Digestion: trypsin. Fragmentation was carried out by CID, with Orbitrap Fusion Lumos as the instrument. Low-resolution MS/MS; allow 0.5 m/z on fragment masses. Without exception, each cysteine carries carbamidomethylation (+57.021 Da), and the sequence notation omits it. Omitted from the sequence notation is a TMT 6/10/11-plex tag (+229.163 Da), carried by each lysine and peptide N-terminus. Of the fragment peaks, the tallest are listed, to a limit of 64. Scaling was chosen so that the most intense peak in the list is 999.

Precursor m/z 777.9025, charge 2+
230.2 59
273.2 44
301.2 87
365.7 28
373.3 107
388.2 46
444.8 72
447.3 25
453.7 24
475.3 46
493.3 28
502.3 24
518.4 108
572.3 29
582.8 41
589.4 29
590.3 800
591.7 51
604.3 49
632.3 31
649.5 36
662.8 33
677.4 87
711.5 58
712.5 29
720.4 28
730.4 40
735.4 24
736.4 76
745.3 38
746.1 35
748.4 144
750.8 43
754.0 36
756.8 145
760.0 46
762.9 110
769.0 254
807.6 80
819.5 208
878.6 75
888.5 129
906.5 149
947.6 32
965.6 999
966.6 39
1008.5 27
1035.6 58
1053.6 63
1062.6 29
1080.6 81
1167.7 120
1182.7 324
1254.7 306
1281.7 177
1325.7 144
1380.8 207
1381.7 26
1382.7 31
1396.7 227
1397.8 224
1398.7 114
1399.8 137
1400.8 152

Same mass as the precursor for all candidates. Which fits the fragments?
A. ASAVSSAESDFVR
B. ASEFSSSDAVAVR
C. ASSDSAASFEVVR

Answer: C (ASSDSAASFEVVR).

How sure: firm, 99%
Matched peaks: 965.6 y9 | 590.3 b4 | 1182.7 b10 | 1254.7 y12 | 769.0 precursor-H2O²⁺ | 819.5 b7 | 1380.8 b12 | 1281.7 b11 | 906.5 b8 | 748.4 b6 | 888.5 b8-H2O | 1167.7 y11 | 373.3 y3 | 677.4 b5 | 301.2 b1 | 1080.6 y10 | 807.6 y7 | 736.4 y6 | 878.6 y8 | 1053.6 b9 | 1035.6 b9-H2O | 475.3 b3 | 388.2 b2 | 273.2 a1 | 730.4 b6-H2O | 966.6 y9 iso1 | 947.6 y9-H2O | 1062.6 y10-H2O | 572.3 b4-H2O | 720.4 a6 | 1381.7 b12 iso1 | 447.3 a3 | 502.3 y4